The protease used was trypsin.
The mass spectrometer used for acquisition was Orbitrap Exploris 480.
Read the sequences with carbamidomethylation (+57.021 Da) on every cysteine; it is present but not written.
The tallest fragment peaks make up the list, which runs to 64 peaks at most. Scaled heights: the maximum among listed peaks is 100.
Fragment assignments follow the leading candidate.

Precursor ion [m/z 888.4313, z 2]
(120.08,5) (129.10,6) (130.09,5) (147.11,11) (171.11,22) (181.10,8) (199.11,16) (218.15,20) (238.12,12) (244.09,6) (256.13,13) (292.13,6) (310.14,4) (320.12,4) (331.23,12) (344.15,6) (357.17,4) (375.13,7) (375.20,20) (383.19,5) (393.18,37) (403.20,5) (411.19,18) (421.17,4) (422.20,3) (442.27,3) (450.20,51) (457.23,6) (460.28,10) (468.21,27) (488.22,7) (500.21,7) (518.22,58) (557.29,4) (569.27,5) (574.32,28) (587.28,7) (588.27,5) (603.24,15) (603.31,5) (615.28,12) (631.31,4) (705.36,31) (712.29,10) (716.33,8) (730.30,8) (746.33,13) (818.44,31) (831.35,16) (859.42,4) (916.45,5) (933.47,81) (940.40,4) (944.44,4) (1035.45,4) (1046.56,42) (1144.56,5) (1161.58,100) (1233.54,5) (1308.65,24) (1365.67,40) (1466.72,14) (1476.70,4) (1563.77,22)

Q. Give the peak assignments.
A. 120.08 -> imm(F), 129.10 -> y1-H2O, 130.09 -> y1-NH3, 147.11 -> y1, 171.11 -> int TP-CO, 181.10 -> int TP-H2O, 199.11 -> int TP, 218.15 -> y2, 238.12 -> int PTG-H2O, 244.09 -> int NE, 256.13 -> int PTG, 292.13 -> b3-H2O, 310.14 -> b3, 320.12 -> int GFD, 331.23 -> y3, 344.15 -> int DID, 375.13 -> int MNE, 383.19 -> a4, 393.18 -> b4-H2O, 403.20 -> int PTGF, 411.19 -> b4, 421.17 -> int TGFD, 442.27 -> y4-H2O, 450.20 -> b5-H2O, 457.23 -> int DIDL, 460.28 -> y4, 468.21 -> b5, 488.22 -> int LMNE, 518.22 -> int PTGFD, 557.29 -> y5-NH3, 574.32 -> y5, 587.28 -> a6, 615.28 -> b6, 631.31 -> int PTGFDI, 705.36 -> y6, 712.29 -> b7-H2O, 730.30 -> b7, 818.44 -> y7, 916.45 -> y8-NH3, 933.47 -> y8, 940.40 -> b9-H2O, 1046.56 -> y9, 1144.56 -> y10-NH3, 1161.58 -> y10, 1308.65 -> y11, 1365.67 -> y12, 1466.72 -> y13, 1563.77 -> y14

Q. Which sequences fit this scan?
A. (pyro)-QTPTGFDIDLMNEIAK (0.99)